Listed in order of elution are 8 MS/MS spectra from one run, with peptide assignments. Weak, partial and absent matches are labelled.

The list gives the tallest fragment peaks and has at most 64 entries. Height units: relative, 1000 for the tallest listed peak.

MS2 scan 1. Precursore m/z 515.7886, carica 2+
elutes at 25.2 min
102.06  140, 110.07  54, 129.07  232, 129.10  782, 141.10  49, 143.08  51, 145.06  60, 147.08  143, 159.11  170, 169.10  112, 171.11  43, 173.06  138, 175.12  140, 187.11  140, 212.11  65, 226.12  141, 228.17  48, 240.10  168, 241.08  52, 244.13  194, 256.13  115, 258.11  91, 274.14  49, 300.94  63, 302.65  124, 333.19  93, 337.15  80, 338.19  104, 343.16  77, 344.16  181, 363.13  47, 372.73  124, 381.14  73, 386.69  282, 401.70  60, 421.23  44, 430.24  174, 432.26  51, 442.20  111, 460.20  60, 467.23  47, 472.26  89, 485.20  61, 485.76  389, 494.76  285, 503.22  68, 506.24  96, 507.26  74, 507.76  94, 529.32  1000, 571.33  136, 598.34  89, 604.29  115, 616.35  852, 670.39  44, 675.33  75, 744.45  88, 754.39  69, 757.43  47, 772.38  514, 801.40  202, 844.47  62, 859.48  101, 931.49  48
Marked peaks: 344.16 is y3+; 472.26 is y4+; 571.33 is y5+; 670.39 is y6+; 757.43 is y7+; 844.47 is y8+; 931.49 is y9+; 187.11 is b2+; 274.14 is b3+; 169.10 is b2-H2O+; 256.13 is b3-H2O+; 343.16 is b4-H2O+; 159.11 is a2+
Best match: VSSSVVKPNN
Match probability: 0.90
Species: Leuconostoc gelidum | Peptide ends: one end was not made by the enzyme

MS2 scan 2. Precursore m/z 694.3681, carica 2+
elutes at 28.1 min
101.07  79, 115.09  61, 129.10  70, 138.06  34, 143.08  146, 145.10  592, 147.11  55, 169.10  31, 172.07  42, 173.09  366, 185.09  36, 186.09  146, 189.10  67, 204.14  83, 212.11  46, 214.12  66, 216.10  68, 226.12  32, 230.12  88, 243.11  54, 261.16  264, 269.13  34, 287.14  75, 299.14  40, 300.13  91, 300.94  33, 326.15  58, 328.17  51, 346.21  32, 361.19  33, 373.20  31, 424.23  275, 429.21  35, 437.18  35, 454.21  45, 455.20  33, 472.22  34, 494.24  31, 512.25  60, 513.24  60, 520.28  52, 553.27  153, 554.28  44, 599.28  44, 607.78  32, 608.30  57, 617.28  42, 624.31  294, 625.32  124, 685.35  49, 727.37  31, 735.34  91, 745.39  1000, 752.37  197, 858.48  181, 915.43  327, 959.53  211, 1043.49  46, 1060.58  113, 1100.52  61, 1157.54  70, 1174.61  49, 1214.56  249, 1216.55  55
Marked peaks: 147.11 is y1+; 346.21 is y4+; 520.28 is y6+; 745.39 is y8+; 373.20 is y8++; 858.48 is y9+; 959.53 is y10+; 1060.58 is y11+; 1174.61 is y12+; 143.08 is b2+; 214.12 is b3+; 328.17 is b4+; 429.21 is b5+; 129.10 is y1-H2O+; 512.25 is b6-H2O+; 513.24 is b6-NH3+; 115.09 is a2+; 216.10 is int(SGA); 269.13 is int(ANT-H2O); 287.14 is int(ANT); 101.07 is Imm-Q
Best match: AAANTTLPQSSGAAK
Match probability: 0.75
Could also be: something else - 0.25

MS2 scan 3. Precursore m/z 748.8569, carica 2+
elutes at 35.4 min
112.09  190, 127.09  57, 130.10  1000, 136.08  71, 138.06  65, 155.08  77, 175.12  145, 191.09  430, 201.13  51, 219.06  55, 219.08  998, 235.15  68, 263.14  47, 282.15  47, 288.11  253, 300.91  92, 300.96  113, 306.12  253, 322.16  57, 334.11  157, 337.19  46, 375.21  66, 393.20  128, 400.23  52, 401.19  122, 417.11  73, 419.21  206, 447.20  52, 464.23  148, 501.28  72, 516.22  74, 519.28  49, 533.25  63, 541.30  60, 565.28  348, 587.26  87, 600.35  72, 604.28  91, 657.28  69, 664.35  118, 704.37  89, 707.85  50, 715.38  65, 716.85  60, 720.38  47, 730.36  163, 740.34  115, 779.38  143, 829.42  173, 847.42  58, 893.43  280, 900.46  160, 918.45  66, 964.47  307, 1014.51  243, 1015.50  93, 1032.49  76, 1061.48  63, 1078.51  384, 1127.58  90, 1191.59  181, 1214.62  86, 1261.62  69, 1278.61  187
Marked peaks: 175.12 is y1+; 322.16 is y2+; 393.20 is y3+; 464.23 is y4+; 565.28 is y5+; 664.35 is y6+; 779.38 is y7+; 893.43 is y8+; 964.47 is y9+; 1078.51 is y10+; 1191.59 is y11+; 400.23 is y4-CH4SO+; 501.28 is y5-CH4SO+; 600.35 is y6-CH4SO+; 715.38 is y7-CH4SO+; 829.42 is y8-CH4SO+; 900.46 is y9-CH4SO+; 1014.51 is y10-CH4SO+; 1061.48 is y10-NH3+; 112.09 is Imm-R-NH3
Best match: MGDLNANDVTAAM(+15.99)R selected as M+2
Match probability: 0.90
Species: Leuconostoc gelidum

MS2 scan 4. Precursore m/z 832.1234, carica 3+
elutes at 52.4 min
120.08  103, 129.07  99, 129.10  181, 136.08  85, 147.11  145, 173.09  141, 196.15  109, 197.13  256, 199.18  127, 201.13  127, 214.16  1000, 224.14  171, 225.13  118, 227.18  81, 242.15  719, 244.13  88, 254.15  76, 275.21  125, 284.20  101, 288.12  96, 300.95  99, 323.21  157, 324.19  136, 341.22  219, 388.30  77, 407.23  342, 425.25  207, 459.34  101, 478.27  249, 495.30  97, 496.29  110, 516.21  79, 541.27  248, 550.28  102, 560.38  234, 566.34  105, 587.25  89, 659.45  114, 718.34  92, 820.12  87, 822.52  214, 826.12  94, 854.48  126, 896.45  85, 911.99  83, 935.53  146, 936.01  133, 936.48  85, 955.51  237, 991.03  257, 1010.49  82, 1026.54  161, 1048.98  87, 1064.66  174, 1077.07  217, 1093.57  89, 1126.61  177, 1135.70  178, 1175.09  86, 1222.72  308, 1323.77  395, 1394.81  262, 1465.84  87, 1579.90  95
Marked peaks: 147.11 is y1+; 275.21 is y2+; 388.30 is y3+; 459.34 is y4+; 560.38 is y5+; 659.45 is y6+; 822.52 is y7+; 1064.66 is y9+; 1135.70 is y10+; 1222.72 is y11+; 1323.77 is y12+; 1394.81 is y13+; 1465.84 is y14+; 1579.90 is y15+; 854.48 is y17++; 911.99 is y18++; 955.51 is y19++; 991.03 is y20++; 1026.54 is y21++; 1077.07 is y22++; 1126.61 is y23++; 242.15 is b2+; 341.22 is b3+; 129.10 is y1-H2O+; 224.14 is b2-H2O+; 225.13 is b2-NH3+; 323.21 is b3-H2O+; 324.19 is b3-NH3+; 425.25 is b4-NH3+; 495.30 is b5-H2O+; 496.29 is b5-NH3+; 566.34 is b6-H2O+; 896.45 is b10-H2O+; 214.16 is a2+; 826.12 is prec-NH3+++; 129.07 is int(GA); 173.09 is int(TA); 201.13 is int(VT); 244.13 is int(TAA); 288.12 is int(SAE); 136.08 is Imm-Y
Best match: QIVTAASDGANAATSAELYVTALKK selected as M+1
Match probability: 0.99

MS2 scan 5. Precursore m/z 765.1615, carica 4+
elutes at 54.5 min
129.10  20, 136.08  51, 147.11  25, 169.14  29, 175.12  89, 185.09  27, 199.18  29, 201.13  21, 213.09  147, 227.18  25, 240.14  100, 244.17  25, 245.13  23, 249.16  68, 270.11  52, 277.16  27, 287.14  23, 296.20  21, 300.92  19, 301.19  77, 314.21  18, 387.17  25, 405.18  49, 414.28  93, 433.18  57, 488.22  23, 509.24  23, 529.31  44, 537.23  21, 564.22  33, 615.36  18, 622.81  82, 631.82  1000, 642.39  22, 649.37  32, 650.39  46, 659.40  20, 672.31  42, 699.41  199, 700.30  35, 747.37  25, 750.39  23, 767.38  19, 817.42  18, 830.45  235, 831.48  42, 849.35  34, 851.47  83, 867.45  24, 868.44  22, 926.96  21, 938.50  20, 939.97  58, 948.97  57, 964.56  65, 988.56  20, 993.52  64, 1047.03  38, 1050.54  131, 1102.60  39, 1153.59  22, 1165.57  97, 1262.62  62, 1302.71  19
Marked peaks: 147.11 is y1+; 851.47 is y7+; 964.56 is y8+; 277.16 is b2+; 767.38 is b13++; 948.97 is b16++; 1047.03 is b18++; 129.10 is y1-H2O+; 939.97 is b16-H2O++; 249.16 is a2+; 136.08 is Imm-Y
Best match: YITDKELANGYQHVYTPVLSNLNLYK selected as M+1
Match probability: 0.90

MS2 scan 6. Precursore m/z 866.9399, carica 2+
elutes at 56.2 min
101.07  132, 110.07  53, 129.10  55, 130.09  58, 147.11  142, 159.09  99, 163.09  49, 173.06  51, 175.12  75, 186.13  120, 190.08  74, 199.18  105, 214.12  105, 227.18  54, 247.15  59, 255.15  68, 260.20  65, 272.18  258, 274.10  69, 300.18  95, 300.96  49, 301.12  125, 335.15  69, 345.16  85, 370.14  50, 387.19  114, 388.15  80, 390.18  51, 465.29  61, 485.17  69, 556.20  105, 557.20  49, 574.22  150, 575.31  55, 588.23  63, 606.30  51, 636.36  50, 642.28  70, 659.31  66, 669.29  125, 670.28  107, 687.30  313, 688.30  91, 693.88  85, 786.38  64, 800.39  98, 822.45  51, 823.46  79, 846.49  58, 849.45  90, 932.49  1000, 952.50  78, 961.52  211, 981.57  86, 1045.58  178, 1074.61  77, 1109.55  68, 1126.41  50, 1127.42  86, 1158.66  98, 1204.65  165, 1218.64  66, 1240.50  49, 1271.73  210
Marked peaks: 147.11 is y1+; 575.31 is y5+; 932.49 is y8+; 1045.58 is y9+; 1158.66 is y10+; 173.06 is b2+; 301.12 is b3+; 388.15 is b4+; 574.22 is b6+; 687.30 is b7+; 800.39 is b8+; 129.10 is y1-H2O+; 130.09 is y1-NH3+; 981.57 is y9-CH4SO+; 370.14 is b4-H2O+; 485.17 is b5-H2O+; 556.20 is b6-H2O+; 557.20 is b6-NH3+; 669.29 is b7-H2O+; 670.28 is b7-NH3+; 659.31 is a7+; 199.18 is int(LI-CO); 227.18 is int(LI); 274.10 is int(SDA); 387.19 is int(SDAL); 101.07 is Imm-Q
Best match: DGQSDALIPM(+15.99)IDDVVK selected as M+1
Match probability: 0.98

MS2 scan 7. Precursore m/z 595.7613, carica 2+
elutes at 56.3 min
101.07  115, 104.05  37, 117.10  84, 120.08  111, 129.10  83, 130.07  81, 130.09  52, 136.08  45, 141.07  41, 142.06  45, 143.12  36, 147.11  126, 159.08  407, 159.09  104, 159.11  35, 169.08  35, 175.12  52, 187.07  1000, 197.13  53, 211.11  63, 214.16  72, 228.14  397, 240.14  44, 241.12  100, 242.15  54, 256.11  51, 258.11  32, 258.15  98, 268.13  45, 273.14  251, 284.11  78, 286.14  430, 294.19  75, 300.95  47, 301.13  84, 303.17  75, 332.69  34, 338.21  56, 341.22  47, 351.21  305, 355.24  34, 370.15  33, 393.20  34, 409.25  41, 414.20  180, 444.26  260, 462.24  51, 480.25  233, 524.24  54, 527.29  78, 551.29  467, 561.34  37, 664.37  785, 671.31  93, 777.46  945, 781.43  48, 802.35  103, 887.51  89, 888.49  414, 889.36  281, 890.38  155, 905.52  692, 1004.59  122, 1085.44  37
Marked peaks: 175.12 is y1+; 393.20 is y3+; 524.24 is y4+; 671.31 is y5+; 802.35 is y6+; 301.13 is b2+; 284.11 is b2-NH3+; 370.15 is b3-H2O+; 273.14 is a2+; 104.05 is Imm-M; 120.08 is Imm-F; 159.09 is Imm-W
Best match: NWSMFMSMR selected as M+1
Match probability: 0.90
Species: Leuconostoc gasicomitatum

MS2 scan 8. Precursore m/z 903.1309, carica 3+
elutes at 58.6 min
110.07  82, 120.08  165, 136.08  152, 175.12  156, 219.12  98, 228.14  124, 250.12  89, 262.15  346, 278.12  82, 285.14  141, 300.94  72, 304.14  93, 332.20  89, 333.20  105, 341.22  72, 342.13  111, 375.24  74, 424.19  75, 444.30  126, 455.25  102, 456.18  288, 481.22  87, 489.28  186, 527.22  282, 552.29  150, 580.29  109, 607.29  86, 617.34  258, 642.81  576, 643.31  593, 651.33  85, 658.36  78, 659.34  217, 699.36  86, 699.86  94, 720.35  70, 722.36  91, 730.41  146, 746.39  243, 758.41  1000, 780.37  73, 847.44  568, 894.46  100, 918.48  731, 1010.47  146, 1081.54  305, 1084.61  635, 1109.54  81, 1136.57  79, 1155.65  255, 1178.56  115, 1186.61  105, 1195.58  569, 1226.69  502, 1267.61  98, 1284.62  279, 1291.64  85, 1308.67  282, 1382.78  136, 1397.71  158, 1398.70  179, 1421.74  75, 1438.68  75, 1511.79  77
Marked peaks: 175.12 is y1+; 262.15 is y2+; 375.24 is y3+; 489.28 is y4+; 617.34 is y5+; 746.39 is y6+; 847.44 is y7+; 918.48 is y8+; 1081.54 is y9+; 1195.58 is y10+; 1308.67 is y11+; 285.14 is b2+; 455.25 is b4+; 659.34 is b6+; 758.41 is b7+; 607.29 is b11++; 1284.62 is b12+; 642.81 is b12++; 1397.71 is b13+; 699.36 is b13++; 894.46 is b16++; 1178.56 is y10-NH3+; 1291.64 is y11-NH3+; 730.41 is a7+; 228.14 is int(LN); 250.12 is int(NY-CO); 278.12 is int(NY); 341.22 is int(LLN); 456.18 is int(PEDN); 527.22 is int(PEDNA); 110.07 is Imm-H; 120.08 is Imm-F; 136.08 is Imm-Y; 643.31 is b12++ 13C; 699.86 is b13++ 13C; 1398.70 is b13+ 13C
Best match: HFGIGFVPEDNALLNYATEQNISR selected as M+2
Match probability: 0.99

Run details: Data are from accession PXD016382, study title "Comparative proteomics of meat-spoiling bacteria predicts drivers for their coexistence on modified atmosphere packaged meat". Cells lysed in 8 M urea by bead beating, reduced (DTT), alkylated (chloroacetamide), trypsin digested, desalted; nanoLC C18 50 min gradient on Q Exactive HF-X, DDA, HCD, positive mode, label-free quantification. Digestion protease: trypsin. MS/MS on Q Exactive HF-X, fragmentation by HCD.